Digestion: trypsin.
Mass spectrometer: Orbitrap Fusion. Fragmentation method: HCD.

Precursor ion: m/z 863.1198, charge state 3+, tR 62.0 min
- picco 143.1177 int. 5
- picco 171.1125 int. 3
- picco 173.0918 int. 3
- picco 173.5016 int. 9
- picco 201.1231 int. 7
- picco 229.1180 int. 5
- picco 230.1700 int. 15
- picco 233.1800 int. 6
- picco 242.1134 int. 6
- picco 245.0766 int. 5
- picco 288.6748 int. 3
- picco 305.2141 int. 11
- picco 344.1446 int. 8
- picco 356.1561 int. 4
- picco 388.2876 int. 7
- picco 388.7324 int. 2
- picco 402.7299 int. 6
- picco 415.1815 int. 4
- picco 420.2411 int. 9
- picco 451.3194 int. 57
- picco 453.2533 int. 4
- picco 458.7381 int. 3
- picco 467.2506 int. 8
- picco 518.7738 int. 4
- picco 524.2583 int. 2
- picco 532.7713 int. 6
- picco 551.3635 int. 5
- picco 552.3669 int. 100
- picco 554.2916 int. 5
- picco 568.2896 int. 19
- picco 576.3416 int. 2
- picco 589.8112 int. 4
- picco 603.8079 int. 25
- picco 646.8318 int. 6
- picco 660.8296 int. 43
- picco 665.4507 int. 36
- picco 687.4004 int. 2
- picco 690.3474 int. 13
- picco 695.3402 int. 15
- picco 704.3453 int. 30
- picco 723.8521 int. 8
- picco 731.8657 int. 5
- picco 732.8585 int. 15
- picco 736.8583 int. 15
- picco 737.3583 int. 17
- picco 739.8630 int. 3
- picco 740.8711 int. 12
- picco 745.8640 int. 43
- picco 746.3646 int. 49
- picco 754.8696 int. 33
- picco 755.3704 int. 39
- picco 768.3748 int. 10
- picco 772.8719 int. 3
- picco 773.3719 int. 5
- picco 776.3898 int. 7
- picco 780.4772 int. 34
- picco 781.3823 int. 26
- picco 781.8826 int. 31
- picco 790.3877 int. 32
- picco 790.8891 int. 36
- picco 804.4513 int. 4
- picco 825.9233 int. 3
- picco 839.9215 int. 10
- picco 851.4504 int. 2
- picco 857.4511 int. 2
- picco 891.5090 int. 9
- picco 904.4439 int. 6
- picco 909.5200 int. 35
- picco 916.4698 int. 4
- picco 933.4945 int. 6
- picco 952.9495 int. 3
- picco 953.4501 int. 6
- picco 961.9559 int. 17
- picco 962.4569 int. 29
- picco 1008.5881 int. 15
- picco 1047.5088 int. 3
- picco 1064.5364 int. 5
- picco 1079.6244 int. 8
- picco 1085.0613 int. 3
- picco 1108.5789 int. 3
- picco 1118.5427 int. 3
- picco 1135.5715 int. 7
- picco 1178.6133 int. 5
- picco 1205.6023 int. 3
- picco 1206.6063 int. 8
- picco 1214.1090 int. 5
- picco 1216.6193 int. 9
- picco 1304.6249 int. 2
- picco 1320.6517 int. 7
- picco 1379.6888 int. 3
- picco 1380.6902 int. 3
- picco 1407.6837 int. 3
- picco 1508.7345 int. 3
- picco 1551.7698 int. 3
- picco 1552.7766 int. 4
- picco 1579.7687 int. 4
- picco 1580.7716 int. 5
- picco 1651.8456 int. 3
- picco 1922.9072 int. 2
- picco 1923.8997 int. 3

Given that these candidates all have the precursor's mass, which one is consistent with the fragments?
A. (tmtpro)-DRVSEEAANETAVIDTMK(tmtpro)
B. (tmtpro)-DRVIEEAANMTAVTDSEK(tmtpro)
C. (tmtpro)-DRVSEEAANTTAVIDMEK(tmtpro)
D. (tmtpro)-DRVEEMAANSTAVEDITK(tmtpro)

(D)

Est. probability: 99%
Fragment ions:
int(AV-CO) 143.1177
int(AV) 171.1125
int(TA) 173.0918
int(VE-CO) 201.1231
int(VE) 229.1180
int(ED) 245.0766
b(2)++ 288.6748
intact tag 305.2141
int(VED) 344.1446
b(4)++ 402.7299
int(AVED) 415.1815
b(1) 420.2411
y(1) 451.3194
b(5)-NH3++ 458.7381
b(5)++ 467.2506
b(6)-NH3++ 524.2583
b(6)++ 532.7713
y(2) 552.3669
b(7)++ 568.2896
b(2) 576.3416
b(8)++ 603.8079
b(9)++ 660.8296
y(3) 665.4507
b(10)-H2O++ 695.3402
b(10)++ 704.3453
b(11)-H2O++ 745.8640
b(11)-H2O++ isotope 746.3646
b(11)++ 754.8696
b(11)++ isotope 755.3704
y(4) 780.4772
b(12)-H2O++ 781.3823
b(12)-H2O++ isotope 781.8826
b(12)++ 790.3877
b(12)++ isotope 790.8891
b(4) 804.4513
b(13)++ 839.9215
precursor-NH3+++ 857.4511
y(5)-H2O 891.5090
b(14)++ 904.4439
y(5) 909.5200
b(5)-NH3 916.4698
b(5) 933.4945
b(15)-H2O++ 952.9495
b(15)-NH3++ 953.4501
b(15)++ 961.9559
b(15)++ isotope 962.4569
y(6) 1008.5881
b(6)-NH3 1047.5088
b(6) 1064.5364
y(7) 1079.6244
b(7)-NH3 1118.5427
b(7) 1135.5715
a(8) 1178.6133
b(8) 1206.6063
b(9) 1320.6517
a(10) 1379.6888
a(10) isotope 1380.6902
b(10) 1407.6837
b(11) 1508.7345
a(12) 1551.7698
a(12) isotope 1552.7766
b(12) 1579.7687
b(12) isotope 1580.7716
b(15) 1922.9072
b(15) isotope 1923.8997